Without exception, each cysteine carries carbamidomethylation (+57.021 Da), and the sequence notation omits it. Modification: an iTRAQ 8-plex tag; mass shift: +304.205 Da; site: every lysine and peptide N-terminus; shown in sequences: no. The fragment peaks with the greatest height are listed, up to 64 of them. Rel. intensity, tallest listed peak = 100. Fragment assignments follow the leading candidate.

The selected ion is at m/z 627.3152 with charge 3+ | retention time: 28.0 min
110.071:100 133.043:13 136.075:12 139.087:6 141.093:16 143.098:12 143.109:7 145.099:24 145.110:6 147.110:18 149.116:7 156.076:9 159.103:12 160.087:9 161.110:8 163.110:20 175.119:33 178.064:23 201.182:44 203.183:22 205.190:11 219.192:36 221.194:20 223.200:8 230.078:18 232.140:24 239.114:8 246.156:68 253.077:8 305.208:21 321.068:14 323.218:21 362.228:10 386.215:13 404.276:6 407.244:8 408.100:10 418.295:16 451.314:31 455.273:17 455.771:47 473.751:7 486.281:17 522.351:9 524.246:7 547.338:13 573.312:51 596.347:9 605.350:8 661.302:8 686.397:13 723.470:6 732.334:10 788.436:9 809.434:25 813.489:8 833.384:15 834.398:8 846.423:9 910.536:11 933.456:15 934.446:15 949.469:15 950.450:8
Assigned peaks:
110.071  imm. H
246.156  y2
175.119  y1
809.434  b4
418.295  b1
833.384  y7
934.446  y8
547.338  b2
136.075  imm. Y
732.334  y6
661.302  y5
473.751  b5++
524.246  y4
Leading candidate: IEFDHTTAHYDAR (0.99)
Mods: only the fixed ones; Formula: C76[13C]7H122N23[15N]O26; Calculated monoisotopic mass: 1878.9167 Da; Cleavages seen: 10 of 12; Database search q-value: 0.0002; Precursor neutral mass: 1878.924 Da

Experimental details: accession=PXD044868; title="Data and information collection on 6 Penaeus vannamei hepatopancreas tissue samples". Source species: Penaeus vannamei. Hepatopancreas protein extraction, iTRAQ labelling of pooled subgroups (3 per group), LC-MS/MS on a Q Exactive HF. Recorded for this sample: material: hepatopancreas; treatment: white spot syndrome virus infection; time: 12 h post infection. The proteins had been digested by trypsin. Instrument: Q Exactive HF.